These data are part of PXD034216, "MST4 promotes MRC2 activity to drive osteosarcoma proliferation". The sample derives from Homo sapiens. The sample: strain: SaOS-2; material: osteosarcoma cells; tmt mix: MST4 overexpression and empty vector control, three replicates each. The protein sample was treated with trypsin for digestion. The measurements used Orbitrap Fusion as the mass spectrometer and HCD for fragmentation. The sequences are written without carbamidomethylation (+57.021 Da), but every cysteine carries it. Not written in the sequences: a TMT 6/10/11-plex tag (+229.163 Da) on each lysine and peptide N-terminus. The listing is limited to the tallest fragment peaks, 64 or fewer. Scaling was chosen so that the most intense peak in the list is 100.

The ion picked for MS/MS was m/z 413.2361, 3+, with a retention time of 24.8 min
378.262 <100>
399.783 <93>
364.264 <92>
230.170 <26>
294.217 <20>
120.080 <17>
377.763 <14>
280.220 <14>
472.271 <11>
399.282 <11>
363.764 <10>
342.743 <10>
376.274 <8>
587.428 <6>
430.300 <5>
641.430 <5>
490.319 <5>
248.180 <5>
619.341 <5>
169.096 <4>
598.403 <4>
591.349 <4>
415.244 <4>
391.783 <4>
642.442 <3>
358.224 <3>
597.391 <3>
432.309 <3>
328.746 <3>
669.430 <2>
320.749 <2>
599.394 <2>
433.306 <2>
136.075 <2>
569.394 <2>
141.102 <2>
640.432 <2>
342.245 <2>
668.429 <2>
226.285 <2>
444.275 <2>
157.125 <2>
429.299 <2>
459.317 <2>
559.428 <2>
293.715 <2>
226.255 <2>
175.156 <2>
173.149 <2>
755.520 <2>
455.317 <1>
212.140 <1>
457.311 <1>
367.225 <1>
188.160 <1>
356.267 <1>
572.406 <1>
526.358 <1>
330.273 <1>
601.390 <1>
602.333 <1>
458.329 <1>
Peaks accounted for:
230.170 → cleaved tag
120.080 → imm(F)
472.271 → b3
376.274 → y1
490.319 → y2
619.341 → b4
415.244 → b2
358.224 → b1
444.275 → a3
602.333 → y3-NH3
Likeliest peptide: QGGFENK
Probability correct: 0.90
Calculated monoisotopic mass: 1236.6868 Da | Bonds covered: 6 of 6 | Protein: Gasdermin-E (GSDME, O60443) | Location: 241-247 | Species: Homo sapiens | Measured neutral mass: 1236.686 Da | Stretches of unproven order: none